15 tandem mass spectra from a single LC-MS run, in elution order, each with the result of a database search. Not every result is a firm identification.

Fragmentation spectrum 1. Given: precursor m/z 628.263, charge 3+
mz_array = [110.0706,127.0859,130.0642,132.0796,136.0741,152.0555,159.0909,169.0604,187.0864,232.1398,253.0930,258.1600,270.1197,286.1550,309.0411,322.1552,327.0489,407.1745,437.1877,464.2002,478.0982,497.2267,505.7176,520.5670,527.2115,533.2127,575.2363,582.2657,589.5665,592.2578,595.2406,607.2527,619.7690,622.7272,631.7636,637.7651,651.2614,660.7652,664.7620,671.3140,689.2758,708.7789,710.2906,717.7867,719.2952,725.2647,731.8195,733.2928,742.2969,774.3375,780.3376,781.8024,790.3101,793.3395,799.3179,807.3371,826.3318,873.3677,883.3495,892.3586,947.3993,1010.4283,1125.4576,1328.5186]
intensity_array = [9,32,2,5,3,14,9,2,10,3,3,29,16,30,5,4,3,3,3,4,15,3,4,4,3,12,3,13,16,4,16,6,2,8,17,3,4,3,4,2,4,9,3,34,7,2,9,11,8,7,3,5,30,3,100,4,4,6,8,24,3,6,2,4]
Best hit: VWYGDHDHSGHQGHHN, 99%
Peak labels: y2 = 270.12, y3 = 407.17, y4 = 464.20, y5 = 592.26, y10 = 1125.46, y11++ = 631.76, y12++ = 689.28, y13++ = 717.79, y14++ = 799.32, y14+++ = 533.21, y15++ = 892.36, y15+++ = 595.24, b2 = 286.16, b12++ = 710.29, b14++ = 807.34, y2-NH3 = 253.09, y5-NH3 = 575.24, y13-H2O++ = 708.78, y14-H2O++ = 790.31, y15-H2O++ = 883.35, a2 = 258.16, imm. H = 110.07, imm. Y = 136.07, imm. W = 159.09

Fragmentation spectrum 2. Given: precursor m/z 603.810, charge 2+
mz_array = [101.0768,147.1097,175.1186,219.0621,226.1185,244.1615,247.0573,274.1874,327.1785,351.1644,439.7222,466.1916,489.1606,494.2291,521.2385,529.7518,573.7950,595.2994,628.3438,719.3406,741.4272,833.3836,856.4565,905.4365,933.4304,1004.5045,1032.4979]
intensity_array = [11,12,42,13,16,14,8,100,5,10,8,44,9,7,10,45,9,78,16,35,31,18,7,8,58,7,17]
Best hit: KAEDIPQEVR plus a sodium ion in place of a proton (+21.982 Da), site not determined, 90%
Peak labels: y1 = 175.12, y2 = 274.19, y5 = 628.34, y6 = 741.43, y7 = 856.46, b3 = 351.16, b4 = 466.19, b8 = 933.43, b9 = 1032.50, a8 = 905.44, a9 = 1004.50, p-NH3++ = 595.30, int(PQ) = 226.12

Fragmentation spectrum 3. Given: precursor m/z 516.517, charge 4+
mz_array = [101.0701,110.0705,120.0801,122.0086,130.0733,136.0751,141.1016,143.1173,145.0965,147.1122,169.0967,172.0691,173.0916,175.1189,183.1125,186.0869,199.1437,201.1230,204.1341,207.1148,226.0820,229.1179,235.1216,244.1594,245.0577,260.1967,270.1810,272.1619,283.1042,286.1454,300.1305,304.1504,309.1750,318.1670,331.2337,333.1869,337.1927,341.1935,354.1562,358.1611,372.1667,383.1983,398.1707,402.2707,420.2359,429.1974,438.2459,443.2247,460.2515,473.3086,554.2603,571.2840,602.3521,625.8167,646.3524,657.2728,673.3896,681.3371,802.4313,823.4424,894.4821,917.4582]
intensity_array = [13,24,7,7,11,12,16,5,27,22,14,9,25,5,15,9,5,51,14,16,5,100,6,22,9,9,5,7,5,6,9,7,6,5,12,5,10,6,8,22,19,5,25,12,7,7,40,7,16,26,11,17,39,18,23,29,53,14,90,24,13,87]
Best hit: TAVNGQLQNGANAGTNLPHGK with an M+1 precursor, 99%
Peak labels: y1 = 147.11, y2 = 204.13, y3 = 341.19, y4 = 438.25, y6++ = 333.19, y8 = 823.44, y9 = 894.48, y13++ = 625.82, b2 = 173.09, b3 = 272.16, b5 = 443.22, b6 = 571.28, y4-H2O = 420.24, y14-NH3++ = 681.34, b6-NH3 = 554.26, a2 = 145.10, int(NGQ) = 300.13, imm. Q = 101.07, imm. H = 110.07

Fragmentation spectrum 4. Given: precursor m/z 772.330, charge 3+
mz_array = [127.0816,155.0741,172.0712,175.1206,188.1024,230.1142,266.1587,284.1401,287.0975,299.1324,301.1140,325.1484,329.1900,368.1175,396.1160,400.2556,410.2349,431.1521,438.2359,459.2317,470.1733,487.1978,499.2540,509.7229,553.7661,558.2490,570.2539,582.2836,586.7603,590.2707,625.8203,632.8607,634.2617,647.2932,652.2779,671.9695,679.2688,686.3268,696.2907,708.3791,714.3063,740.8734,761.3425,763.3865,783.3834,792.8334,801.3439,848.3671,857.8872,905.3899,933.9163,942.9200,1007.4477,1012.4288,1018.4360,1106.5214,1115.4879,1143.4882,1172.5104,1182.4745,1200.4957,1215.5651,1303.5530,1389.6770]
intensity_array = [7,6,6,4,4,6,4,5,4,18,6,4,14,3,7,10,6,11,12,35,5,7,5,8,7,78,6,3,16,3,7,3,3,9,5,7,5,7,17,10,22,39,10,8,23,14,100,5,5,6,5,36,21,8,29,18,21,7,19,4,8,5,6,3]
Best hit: GNDGSP[Oxidation]GLP[Oxidation]GQMGPP[Oxidation]GSNGMP[Oxidation]GNR, 75%
Peak labels: y1 = 175.12, y4 = 459.23, y5 = 590.27, y6 = 647.29, y7 = 761.34, y8 = 848.37, y9 = 905.39, y10 = 1018.44, y10++ = 509.72, y11 = 1115.49, y11++ = 558.25, y12 = 1172.51, y12++ = 586.76, y13 = 1303.55, y13++ = 652.28, y16++ = 801.34, y17++ = 857.89, y19++ = 942.92, b2 = 172.07, b3 = 287.10, b5 = 431.15, b8 = 714.31, b11 = 1012.43, b13 = 1200.50, y16-NH3++ = 792.83, y19-H2O++ = 933.92, b8-H2O = 696.29, b13-H2O = 1182.47, int(P[Oxidation]GQ) = 299.13, int(GPP[Oxidation]G) = 325.15, int(P[Oxidation]GQMG) = 487.20

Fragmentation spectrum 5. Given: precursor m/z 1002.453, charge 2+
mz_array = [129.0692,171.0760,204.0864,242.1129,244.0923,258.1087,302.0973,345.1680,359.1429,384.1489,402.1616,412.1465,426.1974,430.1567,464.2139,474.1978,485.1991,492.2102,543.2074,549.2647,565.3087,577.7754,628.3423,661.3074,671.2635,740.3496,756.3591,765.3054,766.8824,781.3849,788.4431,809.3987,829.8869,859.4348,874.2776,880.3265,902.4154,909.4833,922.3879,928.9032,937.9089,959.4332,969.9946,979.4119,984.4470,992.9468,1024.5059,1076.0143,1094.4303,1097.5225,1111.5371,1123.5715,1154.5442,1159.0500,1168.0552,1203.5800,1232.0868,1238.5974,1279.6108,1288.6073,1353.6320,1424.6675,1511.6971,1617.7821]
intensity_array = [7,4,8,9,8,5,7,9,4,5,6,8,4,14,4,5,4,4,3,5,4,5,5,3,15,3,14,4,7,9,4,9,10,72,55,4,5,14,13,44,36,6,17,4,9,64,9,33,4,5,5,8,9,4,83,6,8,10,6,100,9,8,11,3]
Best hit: GAESFSADDVDKSERFDK with an M+1 precursor, 99%
Peak labels: y4 = 565.31, y6 = 781.38, y7 = 909.48, y8 = 1024.51, y9 = 1123.57, y10 = 1238.60, y11 = 1353.63, y12 = 1424.67, y13 = 1511.70, y13++ = 756.36, y14++ = 829.89, b3 = 258.11, b5 = 492.21, b8 = 765.31, b9 = 880.33, b10 = 979.41, b11 = 1094.43, b17++ = 928.90, b5-H2O = 474.20, a5 = 464.21, p-H2O++ = 992.95, int(ADD) = 302.10

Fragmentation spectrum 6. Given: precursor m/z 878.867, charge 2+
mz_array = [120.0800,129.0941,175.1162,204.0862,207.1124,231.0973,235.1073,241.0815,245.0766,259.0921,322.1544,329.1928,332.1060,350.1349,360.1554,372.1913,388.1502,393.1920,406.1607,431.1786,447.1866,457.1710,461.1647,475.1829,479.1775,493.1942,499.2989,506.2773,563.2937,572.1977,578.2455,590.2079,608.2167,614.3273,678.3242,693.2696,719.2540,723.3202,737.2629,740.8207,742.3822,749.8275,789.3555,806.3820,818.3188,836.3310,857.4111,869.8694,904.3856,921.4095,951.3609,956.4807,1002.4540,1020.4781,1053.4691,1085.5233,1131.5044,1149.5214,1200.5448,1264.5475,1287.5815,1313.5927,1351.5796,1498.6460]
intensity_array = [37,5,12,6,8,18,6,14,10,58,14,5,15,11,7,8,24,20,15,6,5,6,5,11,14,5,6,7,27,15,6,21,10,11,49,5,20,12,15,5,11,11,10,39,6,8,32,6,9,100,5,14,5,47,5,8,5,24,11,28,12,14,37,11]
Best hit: EEFSDEVDQN[Deamidated]GLAM[Oxidation]R, 99%
Peak labels: y1 = 175.12, y2 = 322.15, y3 = 393.19, y4 = 506.28, y5 = 563.29, y6 = 678.32, y7 = 806.38, y8 = 921.41, y9 = 1020.48, y10 = 1149.52, y11 = 1264.55, y12 = 1351.58, y13 = 1498.65, y13++ = 749.83, b2 = 259.09, b3 = 406.16, b4 = 493.19, b5 = 608.22, b6 = 737.26, b7 = 836.33, b8 = 951.36, y3-CH4SO = 329.19, y5-CH4SO = 499.30, y6-CH4SO = 614.33, y7-CH4SO = 742.38, y7-NH3 = 789.36, y8-CH4SO = 857.41, y8-NH3 = 904.39, y9-CH4SO = 956.48, y10-CH4SO = 1085.52, y10-H2O = 1131.50, y11-CH4SO = 1200.54, y12-CH4SO = 1287.58, y13-H2O++ = 740.82, b2-H2O = 241.08, b3-H2O = 388.15, b4-H2O = 475.18, b5-H2O = 590.21, b6-H2O = 719.25, b7-H2O = 818.32, a2 = 231.10, p-H2O++ = 869.87, int(FS-CO) = 207.11, int(FS) = 235.11, int(DE) = 245.08, int(SDE) = 332.11, int(FSD) = 350.13, int(SDEV) = 431.18, int(EFSD) = 479.18, imm. F = 120.08

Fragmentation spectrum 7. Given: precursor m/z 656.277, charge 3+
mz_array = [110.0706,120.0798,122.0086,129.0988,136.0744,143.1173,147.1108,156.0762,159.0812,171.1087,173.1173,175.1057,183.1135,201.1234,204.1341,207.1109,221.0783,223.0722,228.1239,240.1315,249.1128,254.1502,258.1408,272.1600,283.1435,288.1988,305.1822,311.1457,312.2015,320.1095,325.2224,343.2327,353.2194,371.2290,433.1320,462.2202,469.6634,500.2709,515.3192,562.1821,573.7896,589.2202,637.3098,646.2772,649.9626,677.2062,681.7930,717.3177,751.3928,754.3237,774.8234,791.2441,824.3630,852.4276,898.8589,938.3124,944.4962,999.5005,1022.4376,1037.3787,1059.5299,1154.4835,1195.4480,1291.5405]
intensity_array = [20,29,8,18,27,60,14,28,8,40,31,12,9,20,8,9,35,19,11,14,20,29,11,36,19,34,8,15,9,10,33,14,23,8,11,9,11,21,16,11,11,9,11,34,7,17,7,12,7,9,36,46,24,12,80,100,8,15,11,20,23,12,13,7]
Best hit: GLC[Methylthio]VDAAHADDVYEGEEK, 99%
Peak labels: y1 = 147.11, y4 = 462.22, y6 = 754.32, y10 = 1154.48, y11 = 1291.54, y11++ = 646.28, y12++ = 681.79, y13++ = 717.32, y14++ = 774.82, y15++ = 824.36, y16++ = 898.86, b3 = 320.11, y2-H2O = 258.14, a2 = 143.12, imm. H = 110.07, imm. Y = 136.07

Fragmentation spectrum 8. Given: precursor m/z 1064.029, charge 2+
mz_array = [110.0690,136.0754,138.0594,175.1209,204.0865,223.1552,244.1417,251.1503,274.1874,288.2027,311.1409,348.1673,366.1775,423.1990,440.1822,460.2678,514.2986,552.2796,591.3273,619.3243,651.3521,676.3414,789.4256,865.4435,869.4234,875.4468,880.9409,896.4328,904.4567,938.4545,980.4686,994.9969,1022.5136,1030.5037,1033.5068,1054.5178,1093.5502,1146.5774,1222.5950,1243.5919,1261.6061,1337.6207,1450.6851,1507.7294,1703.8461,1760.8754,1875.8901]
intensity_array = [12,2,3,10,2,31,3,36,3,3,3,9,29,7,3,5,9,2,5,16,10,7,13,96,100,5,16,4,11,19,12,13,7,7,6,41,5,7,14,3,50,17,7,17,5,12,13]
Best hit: HIDGPVGIDEIDPNGHWVR with an M+1 precursor, 99%
Peak labels: y1 = 175.12, y2 = 274.19, y3 = 460.27, y7 = 865.44, y8 = 980.47, y9 = 1093.55, y10 = 1222.60, y11 = 1337.62, y13 = 1507.73, y15 = 1703.85, y16 = 1760.88, y16++ = 880.94, y17 = 1875.89, y17++ = 938.45, y18++ = 995.00, b2 = 251.15, b3 = 366.18, b4 = 423.20, b6 = 619.32, b7 = 676.34, b8 = 789.43, b9 = 904.46, b11 = 1146.58, b12 = 1261.61, b3-H2O = 348.17, b12-H2O = 1243.59, a2 = 223.16, a6 = 591.33, p-H2O++ = 1054.52, imm. H = 110.07

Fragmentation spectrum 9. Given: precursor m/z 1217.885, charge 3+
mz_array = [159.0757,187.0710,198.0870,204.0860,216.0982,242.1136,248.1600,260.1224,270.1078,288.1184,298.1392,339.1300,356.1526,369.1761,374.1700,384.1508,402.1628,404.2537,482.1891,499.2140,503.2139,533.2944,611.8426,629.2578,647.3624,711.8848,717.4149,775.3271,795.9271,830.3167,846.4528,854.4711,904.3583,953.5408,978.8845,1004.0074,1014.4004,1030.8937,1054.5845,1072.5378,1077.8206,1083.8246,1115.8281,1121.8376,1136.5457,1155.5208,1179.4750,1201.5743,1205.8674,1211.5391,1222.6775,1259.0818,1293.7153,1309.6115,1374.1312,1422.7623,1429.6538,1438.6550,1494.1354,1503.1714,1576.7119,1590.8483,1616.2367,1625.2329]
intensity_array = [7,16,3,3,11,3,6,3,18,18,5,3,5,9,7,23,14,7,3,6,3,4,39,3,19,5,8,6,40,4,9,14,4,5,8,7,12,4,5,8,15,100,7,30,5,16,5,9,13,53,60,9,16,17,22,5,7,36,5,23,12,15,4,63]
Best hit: DATNPFEEETDEEHGEETPAEAPATVHALEGVTK with an M+1 precursor, 99%
Peak labels: y2 = 248.16, y4 = 404.25, y5 = 533.29, y7 = 717.41, y8 = 854.47, y9 = 953.54, y10 = 1054.58, y12 = 1222.68, y12++ = 611.84, y13 = 1293.72, y13++ = 647.36, y14 = 1422.76, y14++ = 711.88, y16 = 1590.85, y16++ = 795.93, y17++ = 846.45, y20++ = 1004.01, y21++ = 1072.54, y23++ = 1201.57, y24++ = 1259.08, y25++ = 1309.61, y26++ = 1374.13, y27++ = 1438.66, y28++ = 1503.17, y29++ = 1576.71, y30++ = 1625.23, y31+++ = 1121.84, y32+++ = 1155.52, b2 = 187.07, b3 = 288.12, b4 = 402.16, b5 = 499.21, b7 = 775.33, b8 = 904.36, b18++ = 1030.89, b21++ = 1179.48, y27-H2O++ = 1429.65, y30-H2O++ = 1616.24, b3-H2O = 270.11, b4-H2O = 384.15, b5-NH3 = 482.19, b6-NH3 = 629.26, b28-H2O++ = 1494.14, a2 = 159.08, a3 = 260.12, p-H2O+++ = 1211.54, int(TN-H2O) = 198.09, int(TN) = 216.10, int(PAE) = 298.14, int(PAEA) = 369.18, int(PFE) = 374.17, int(PFEE) = 503.21

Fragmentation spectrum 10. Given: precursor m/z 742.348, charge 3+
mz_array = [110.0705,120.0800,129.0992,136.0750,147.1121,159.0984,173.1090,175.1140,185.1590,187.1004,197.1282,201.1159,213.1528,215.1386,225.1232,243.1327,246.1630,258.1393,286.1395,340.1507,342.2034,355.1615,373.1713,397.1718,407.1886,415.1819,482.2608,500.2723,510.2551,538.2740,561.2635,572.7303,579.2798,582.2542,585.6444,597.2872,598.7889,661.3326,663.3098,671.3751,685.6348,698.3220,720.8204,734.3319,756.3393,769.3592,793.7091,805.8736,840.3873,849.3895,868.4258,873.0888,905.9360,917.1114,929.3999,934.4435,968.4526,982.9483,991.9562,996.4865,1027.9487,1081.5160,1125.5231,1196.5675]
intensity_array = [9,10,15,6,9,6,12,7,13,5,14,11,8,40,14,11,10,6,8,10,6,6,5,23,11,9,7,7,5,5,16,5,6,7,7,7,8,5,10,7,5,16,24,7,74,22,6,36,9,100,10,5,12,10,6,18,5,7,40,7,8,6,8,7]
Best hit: ELN[Deamidated]GLSVADEAEQVAHGEEAR, 99%
Peak labels: y5 = 561.26, y6 = 698.32, y7 = 769.36, y8 = 868.43, y9 = 996.49, y10 = 1125.52, y11 = 1196.57, y11++ = 598.79, y12++ = 663.31, y13++ = 720.82, y14++ = 756.34, y15++ = 805.87, y16++ = 849.39, y17++ = 905.94, y18++ = 934.44, y19++ = 991.96, b2 = 243.13, b4 = 415.18, y16-H2O++ = 840.39, y19-H2O++ = 982.95, b2-H2O = 225.12, b3-H2O = 340.15, b4-H2O = 397.17, b5-H2O = 510.26, b6-H2O = 597.29, a2 = 215.14, int(LN[Deamidated]G) = 286.14, int(N[Deamidated]GLS) = 373.17, imm. H = 110.07

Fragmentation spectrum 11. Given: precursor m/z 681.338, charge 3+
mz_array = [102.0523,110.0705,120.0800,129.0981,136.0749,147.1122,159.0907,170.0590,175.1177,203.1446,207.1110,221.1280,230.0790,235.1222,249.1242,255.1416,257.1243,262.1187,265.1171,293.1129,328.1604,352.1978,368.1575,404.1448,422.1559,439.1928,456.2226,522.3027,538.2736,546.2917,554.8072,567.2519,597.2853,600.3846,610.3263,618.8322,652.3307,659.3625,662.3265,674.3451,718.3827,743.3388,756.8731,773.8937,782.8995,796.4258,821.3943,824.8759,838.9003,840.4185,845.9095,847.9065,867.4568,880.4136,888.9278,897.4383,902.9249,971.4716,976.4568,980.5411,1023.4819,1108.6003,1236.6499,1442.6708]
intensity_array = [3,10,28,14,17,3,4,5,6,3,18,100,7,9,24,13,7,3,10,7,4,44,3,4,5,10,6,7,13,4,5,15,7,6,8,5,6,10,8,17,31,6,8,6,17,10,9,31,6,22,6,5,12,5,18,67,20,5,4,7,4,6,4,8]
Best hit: TFNDEAQQQLAHHGLPHV, 90%
Peak labels: y2 = 255.14, y3 = 352.20, y5 = 522.30, y6 = 659.36, y7 = 796.43, y8 = 867.46, y9 = 980.54, y10 = 1108.60, y10++ = 554.81, y11 = 1236.65, y11++ = 618.83, y13++ = 718.38, y14++ = 782.90, y15++ = 840.42, y16++ = 897.44, b2 = 249.12, b15++ = 845.91, y10-NH3++ = 546.29, y11-NH3++ = 610.33, y12-NH3++ = 674.35, y14-H2O++ = 773.89, y16-NH3++ = 888.93, a2 = 221.13, int(ND) = 230.08, int(QQ) = 257.12, int(FN) = 262.12, int(AQQ) = 328.16, int(AQQQ) = 456.22, imm. H = 110.07, imm. F = 120.08

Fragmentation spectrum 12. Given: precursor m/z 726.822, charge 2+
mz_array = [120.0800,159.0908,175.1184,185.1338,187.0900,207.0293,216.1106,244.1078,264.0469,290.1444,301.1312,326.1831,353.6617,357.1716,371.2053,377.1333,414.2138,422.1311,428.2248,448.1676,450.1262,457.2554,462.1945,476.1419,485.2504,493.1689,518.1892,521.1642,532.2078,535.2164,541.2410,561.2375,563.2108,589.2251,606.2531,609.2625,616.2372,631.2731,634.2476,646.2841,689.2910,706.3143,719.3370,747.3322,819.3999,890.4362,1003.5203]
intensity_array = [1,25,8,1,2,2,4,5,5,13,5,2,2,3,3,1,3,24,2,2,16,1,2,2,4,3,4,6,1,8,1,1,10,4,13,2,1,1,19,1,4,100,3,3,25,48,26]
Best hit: C[Methylthio]GGWLAIPFGDDR, 99%
Peak labels: y1 = 175.12, y2 = 290.14, y4 = 462.19, y5 = 609.26, y6 = 706.31, y6++ = 353.66, y7 = 819.40, y8 = 890.44, y9 = 1003.52, b3 = 264.05, b4 = 450.13, b5 = 563.21, b6 = 634.25, b7 = 747.33, y6-NH3 = 689.29, b6-H2O = 616.24, a4 = 422.13, a5 = 535.22, a6 = 606.25, a7 = 719.34, int(GW) = 244.11, int(GGW) = 301.13, int(WLA) = 371.21, int(GGWL) = 414.21, imm. F = 120.08, imm. W = 159.09

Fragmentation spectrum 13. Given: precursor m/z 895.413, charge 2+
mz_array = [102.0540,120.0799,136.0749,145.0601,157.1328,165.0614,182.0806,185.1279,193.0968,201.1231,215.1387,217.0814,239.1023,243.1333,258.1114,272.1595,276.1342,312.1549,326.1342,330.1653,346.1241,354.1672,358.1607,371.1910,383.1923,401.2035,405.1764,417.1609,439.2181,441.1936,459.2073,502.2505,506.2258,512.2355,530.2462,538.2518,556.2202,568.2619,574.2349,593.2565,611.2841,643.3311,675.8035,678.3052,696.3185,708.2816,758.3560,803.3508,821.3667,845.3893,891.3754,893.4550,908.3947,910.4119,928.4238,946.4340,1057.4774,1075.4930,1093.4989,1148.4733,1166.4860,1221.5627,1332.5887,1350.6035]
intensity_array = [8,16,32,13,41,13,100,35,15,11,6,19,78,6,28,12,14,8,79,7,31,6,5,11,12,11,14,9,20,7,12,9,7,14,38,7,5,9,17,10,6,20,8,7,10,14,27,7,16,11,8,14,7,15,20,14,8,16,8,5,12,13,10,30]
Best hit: AISEELDSTFQELSGY with an M+1 precursor, 99%
Peak labels: y1 = 182.08, y2 = 239.10, y3 = 326.13, y4 = 439.22, y5 = 568.26, y6 = 696.32, b2 = 185.13, b3 = 272.16, b4 = 401.20, b5 = 530.25, b6 = 643.33, b7 = 758.36, b8 = 845.39, b9 = 946.43, b10 = 1093.50, b11 = 1221.56, b12 = 1350.60, y6-H2O = 678.31, b4-H2O = 383.19, b5-H2O = 512.24, b9-H2O = 928.42, b10-H2O = 1075.49, b12-H2O = 1332.59, a2 = 157.13, a5 = 502.25, int(SG) = 145.06, int(IS) = 201.12, int(EL-CO) = 215.14, int(SE) = 217.08, int(EL) = 243.13, int(FQ) = 276.13, int(ISE-H2O) = 312.15, int(ISE) = 330.17, int(SEE) = 346.12, int(ELD) = 358.16, int(QEL) = 371.19, int(FQE) = 405.18, int(ISEE) = 459.21, int(TFQE) = 506.23, imm. E = 102.05, imm. F = 120.08, imm. Y = 136.07

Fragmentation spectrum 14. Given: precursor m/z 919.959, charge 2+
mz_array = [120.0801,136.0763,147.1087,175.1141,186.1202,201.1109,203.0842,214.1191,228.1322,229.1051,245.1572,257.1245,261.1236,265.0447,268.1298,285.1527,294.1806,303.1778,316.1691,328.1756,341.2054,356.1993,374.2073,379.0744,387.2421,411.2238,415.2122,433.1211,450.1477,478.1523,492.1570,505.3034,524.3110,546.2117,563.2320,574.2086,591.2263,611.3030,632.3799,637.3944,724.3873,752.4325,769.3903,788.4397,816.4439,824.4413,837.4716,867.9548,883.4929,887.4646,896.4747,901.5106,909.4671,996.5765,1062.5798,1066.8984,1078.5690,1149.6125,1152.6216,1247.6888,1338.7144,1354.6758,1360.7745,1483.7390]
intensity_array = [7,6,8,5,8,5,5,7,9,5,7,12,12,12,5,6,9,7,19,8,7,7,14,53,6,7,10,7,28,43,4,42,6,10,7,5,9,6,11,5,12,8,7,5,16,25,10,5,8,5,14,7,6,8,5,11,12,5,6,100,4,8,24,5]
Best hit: AANVEFEPFWP[Oxidation]GLFAK, 15%; else AANVEFEPFW[Oxidation]PGLFAK, 15%; else AANVEFEP[Oxidation]FWPGLFAK, 5%
Peak labels for the leading candidate: y9 = 1078.57, y11 = 1354.68, y12 = 1483.74, b3 = 257.12, b4 = 356.20, imm. F = 120.08

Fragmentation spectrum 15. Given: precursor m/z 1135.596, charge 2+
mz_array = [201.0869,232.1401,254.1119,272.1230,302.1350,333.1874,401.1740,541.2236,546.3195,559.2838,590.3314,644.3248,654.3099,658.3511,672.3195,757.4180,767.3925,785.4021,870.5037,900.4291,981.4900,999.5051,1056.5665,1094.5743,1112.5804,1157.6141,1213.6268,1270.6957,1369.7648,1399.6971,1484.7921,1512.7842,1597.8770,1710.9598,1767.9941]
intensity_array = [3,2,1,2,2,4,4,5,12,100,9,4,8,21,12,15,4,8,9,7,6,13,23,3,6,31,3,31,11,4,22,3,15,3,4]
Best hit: EAAETGLLDVLTGEIVVPETGR with an M+1 precursor, 99%
Peak labels: y2 = 232.14, y3 = 333.19, y5 = 559.28, y6 = 658.35, y7 = 757.42, y8 = 870.50, y10 = 1056.57, y11 = 1157.61, y12 = 1270.70, y13 = 1369.76, y14 = 1484.79, y15 = 1597.88, y16 = 1710.96, y17 = 1767.99, b2 = 201.09, b3 = 272.12, b7 = 672.32, b8 = 785.40, b9 = 900.43, b10 = 999.51, b11 = 1112.58, b12 = 1213.63, b14 = 1399.70, b15 = 1512.78, b3-H2O = 254.11, b6-H2O = 541.22, b7-H2O = 654.31, b8-H2O = 767.39, b10-H2O = 981.49, b11-H2O = 1094.57, a7 = 644.32, int(AET) = 302.14

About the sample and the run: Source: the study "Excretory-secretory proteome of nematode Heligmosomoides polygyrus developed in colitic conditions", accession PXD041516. Origin (species): Heligmosomoides polygyrus bakeri. Recorded for this sample: material: excretory-secretory products; time: L4 stage (6 days post infection). Digest: trypsin. Acquisition instrument: LTQ Orbitrap Elite.